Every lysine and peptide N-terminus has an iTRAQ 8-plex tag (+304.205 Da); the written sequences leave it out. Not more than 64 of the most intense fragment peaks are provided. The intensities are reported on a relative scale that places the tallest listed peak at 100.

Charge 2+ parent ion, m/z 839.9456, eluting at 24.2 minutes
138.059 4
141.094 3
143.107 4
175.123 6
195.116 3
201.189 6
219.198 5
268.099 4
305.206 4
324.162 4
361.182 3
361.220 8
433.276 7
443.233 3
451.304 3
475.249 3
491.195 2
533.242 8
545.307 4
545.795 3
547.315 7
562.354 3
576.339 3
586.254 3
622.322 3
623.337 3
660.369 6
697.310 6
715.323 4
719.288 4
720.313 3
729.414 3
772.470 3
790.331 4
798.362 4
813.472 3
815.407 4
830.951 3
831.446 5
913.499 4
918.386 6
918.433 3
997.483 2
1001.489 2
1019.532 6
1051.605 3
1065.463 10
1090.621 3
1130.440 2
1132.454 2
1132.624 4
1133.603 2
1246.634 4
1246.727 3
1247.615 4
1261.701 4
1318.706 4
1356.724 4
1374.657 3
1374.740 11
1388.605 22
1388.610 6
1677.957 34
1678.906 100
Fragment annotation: {"y3": 361.220, "b1": 433.276, "b2": 547.315, "y9": 1019.532, "precursor-NH3²⁺": 831.446, "y10": 1132.624, "b9": 1318.706, "b7": 1090.621, "b4-H2O": 729.414, "precursor-H2O²⁺": 830.951}
Possible peptides:
1. QNLSLTELDVSR: 0.90
Modifications: only the fixed ones
Elemental formula: C64[13C]7H123N20[15N]O25
Calculated mass: 1677.9204 Da
Matched intensity: 12%
Bonds covered: 5 of 11
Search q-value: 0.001
From protein: Phospholipase A-2-activating protein (Ahy_B03g068150, A0A445A8S8)
Precursor neutral mass: 1677.877 Da
Order not shown by the fragments: S4-E7, L8-D9, V10-R12

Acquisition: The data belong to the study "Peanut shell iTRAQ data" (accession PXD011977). The sample was obtained from Arachis hypogaea. The digesting enzyme was trypsin. MS/MS acquired on TripleTOF 5600.